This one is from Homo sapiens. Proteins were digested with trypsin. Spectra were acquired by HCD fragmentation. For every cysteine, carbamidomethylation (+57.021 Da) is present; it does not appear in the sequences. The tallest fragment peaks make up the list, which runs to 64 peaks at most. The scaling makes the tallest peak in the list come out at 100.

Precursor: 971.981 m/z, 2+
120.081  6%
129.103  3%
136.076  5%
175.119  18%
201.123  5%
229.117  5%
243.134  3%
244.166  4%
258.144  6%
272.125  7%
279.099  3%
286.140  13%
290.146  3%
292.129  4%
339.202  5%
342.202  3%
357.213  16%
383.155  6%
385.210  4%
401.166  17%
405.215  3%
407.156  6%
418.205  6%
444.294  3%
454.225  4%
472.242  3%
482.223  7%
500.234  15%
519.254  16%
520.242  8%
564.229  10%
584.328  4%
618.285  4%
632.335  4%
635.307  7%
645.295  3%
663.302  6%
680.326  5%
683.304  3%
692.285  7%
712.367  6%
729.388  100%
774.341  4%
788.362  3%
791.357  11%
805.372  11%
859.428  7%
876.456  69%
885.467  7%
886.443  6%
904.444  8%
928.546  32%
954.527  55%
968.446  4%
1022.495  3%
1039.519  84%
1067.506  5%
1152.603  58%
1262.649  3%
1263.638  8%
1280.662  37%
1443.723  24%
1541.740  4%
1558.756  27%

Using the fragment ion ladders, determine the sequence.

From precursor m/z 971.981 and charge 2+, the neutral mass comes to 1941.947 Da.

We read the y series from the C-terminus, starting from water plus a proton (19.018):
y1 175.119: +156.101 = R
y2 290.146: +115.027 = D
y3 418.205: +128.059 = Q
y4 519.254: +101.049 = T
y5 632.335: +113.081 = L/I
y6 729.388: +97.053 = P
y7 876.456: +147.068 = F
y8 1039.519: +163.063 = Y
y9 1152.603: +113.084 = L/I
y10 1280.662: +128.059 = Q
y11 1443.723: +163.061 = Y
y12 1558.756: +115.033 = D
Delta mass, final y ion to intact peptide (MH+): 384.20 = an open gap

Reading from the N-terminal end, the b series starts at a proton (1.007):
b? 272.125: +271.118 = perhaps D + R (order unknown)
b? 385.210: +113.085 = L/I
b? 500.234: +115.024 = D
b? 663.302: +163.068 = Y
b? 791.357: +128.055 = Q
b? 904.444: +113.087 = L/I
b? 1067.506: +163.062 = Y

Together the steps give <271.118>LDYQLYFPLTQDR, with each open stretch written as its mass. Read L as L or I.

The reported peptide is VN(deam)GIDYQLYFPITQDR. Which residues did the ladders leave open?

- VN(deam)G: calculated 271.117, observed 271.118
Whole peptide: calculated 1941.947 Da, measured 1941.947.

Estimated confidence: 0.99
Identified fragments:
- 729.388: y6
- 1039.519: y8
- 876.456: y7
- 1152.603: y9
- 1280.662: y10
- 1558.756: y12
- 1443.723: y11
- 175.119: y1
- 401.166: internal N(deam)GID
- 357.213: a4
- 519.254: y4
- 500.234: b5
- 286.140: internal N(deam)GI
- 791.357: b7
- 904.444: b8
- 520.242: internal IDYQ
- 1263.638: y10-NH3
- 635.307: a6
- 859.428: y7-NH3
- 272.125: b3
- 482.223: b5-H2O
- 407.156: internal DYQ
- 712.367: y6-NH3
- 418.205: y3
- 663.302: b6
- 120.081: imm. F
- 1067.506: b9
- 136.076: imm. Y
- 229.117: internal ID
- 201.123: internal ID-CO
- 632.335: y5
- 292.129: internal YQ
- 385.210: b4
- 1541.740: y12-NH3
- 405.215: internal YQL
- 290.146: y2
- 1262.649: y10-H2O
- 645.295: b6-H2O
- 279.099: internal DY
- 1022.495: y8-NH3
- 472.242: a5